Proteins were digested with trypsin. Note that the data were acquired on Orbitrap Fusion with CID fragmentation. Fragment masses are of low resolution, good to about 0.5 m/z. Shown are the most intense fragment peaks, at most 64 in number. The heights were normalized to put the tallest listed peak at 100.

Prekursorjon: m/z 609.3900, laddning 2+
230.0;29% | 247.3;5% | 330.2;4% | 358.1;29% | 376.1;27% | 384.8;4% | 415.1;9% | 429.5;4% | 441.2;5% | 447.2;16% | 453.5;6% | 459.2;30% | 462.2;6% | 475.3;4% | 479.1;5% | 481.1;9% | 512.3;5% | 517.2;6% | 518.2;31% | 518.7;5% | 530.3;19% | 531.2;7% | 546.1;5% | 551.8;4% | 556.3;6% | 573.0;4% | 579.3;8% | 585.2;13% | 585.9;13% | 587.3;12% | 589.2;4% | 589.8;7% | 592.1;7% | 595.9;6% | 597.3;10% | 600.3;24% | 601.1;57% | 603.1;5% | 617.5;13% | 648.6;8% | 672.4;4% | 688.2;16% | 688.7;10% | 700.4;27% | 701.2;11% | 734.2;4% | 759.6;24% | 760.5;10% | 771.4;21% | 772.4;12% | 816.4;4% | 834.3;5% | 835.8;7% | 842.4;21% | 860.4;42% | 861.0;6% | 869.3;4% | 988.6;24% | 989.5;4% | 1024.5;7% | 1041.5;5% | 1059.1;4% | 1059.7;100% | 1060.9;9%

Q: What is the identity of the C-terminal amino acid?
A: Lysine, i.e. K.

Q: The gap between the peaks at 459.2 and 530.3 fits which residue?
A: The gap is 71.1, which matches alanine (A), residue mass 71.0.

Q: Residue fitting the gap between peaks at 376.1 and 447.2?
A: Observed difference: 71.1. Matching residue: alanine (A). Residue mass: 71.0.

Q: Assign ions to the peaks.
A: 376.1 (y1 +K(+229.16)), 447.2 (y2 +A), 518.2 (y3 +A), 617.5 (y4 +V), 688.2 (y5 +A), 759.6 (y6 +A), 860.4 (y7 +T), 358.1 (b1 +(+229.16)-Q), 459.2 (b2 +T), 530.3 (b3 +A), 601.1 (b4 +A), 700.4 (b5 +V), 771.4 (b6 +A), 842.4 (b7 +A), 441.2 (b2-H2O), 512.3 (b3-H2O), 330.2 (a1), 672.4 (a5), 531.2 (b3 13C), 760.5 (y6 13C), 772.4 (b6 13C)

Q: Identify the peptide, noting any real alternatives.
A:
* (+229.16)-QTAAVAAK(+229.16): 0.99

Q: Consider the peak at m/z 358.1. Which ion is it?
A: The ion at m/z 358.1 is b1, corresponding to the first residue (Q), charge 1+.

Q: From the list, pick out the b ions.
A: b1, b2, b3, b4, b5, b6 and b7.

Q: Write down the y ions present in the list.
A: y1, y2, y3, y4, y5, y6 and y7.